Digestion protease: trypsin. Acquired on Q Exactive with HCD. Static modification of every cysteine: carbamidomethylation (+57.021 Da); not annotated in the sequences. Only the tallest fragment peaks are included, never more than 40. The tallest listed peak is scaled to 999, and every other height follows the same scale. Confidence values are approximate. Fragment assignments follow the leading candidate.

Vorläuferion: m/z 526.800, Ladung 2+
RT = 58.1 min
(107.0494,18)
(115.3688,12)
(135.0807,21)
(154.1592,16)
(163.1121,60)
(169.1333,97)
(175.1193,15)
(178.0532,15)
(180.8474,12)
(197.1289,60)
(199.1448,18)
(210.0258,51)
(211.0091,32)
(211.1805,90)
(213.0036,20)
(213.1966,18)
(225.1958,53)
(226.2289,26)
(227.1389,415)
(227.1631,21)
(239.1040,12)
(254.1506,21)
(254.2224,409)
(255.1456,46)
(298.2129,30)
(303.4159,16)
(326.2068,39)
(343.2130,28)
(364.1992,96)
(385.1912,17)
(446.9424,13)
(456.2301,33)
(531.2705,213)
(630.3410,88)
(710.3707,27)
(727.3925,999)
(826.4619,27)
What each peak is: y1 +R (175.12) | y3 +AP (343.21) | y5 +GM (531.27) | y6 +V (630.34) | y7 +P (727.39) | y7++ (364.20) | y8 +V (826.46) | b2 +[+42.0106]-AL (227.14) | b3 +V (326.21) | y2-NH3 (255.15) | y7-NH3 (710.37) | a2 (199.14) | a3 (298.21) | internal VP-CO (169.13) | internal VP (197.13) | internal PVG (254.15) | internal PVGM (385.19) | internal PVGMA (456.23)
Best candidate: [+42.0106]-ALVPVGMAPR
Certainty: very strong, 99%
Other contenders: -
Modifications: acetylation on the N-terminus | Elemental formula: C47H81N13O12S | Calculated monoisotopic mass: 1051.5848 Da | Explained intensity: 71% | Order not fixed by the main ion series: A1-L2, G6-M7, A8-P9